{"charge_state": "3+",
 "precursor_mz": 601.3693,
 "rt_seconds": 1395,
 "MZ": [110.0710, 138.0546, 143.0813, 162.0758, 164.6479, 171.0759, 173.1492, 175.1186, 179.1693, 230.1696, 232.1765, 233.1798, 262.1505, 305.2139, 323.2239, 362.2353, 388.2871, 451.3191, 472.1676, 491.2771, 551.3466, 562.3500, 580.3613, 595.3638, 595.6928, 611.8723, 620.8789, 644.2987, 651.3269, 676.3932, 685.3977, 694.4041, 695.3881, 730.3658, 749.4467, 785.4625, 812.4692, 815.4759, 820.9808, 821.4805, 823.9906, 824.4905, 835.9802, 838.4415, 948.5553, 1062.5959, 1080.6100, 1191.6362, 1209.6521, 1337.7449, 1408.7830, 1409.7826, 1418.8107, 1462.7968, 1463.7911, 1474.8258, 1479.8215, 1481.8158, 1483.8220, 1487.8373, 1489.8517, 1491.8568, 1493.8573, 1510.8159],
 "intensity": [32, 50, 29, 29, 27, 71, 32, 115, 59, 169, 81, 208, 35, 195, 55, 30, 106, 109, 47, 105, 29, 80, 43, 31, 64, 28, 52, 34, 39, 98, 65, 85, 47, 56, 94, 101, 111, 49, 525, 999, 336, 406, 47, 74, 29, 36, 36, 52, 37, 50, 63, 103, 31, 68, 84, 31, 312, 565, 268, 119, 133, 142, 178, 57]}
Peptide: K(+304.21)ENK(+304.21)NEK(+304.21)
Probability: 75%
Next best: (+304.21)-KENK(+304.21)NEK(+304.21), probability 15%
Too few site-determining ions to place the modification firmly.
Protein: Protein S100-A9 (S100A9, P06702) | Organism: Homo sapiens | Observed mass: 1801.086 Da
Annotation under the best match: 305.2139: whole tag, 451.3191: y1, 562.3500: b2, 580.3613: y2, 595.3638: precursor-H2O+++, 595.6928: precursor-NH3+++, 611.8723: b5++, 620.8789: y5++, 676.3932: b3, 685.3977: y6++, 694.4041: y3

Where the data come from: Biological source: Homo sapiens. Protein cleavage by trypsin. MS/MS on Orbitrap Exploris 480, fragmentation by HCD.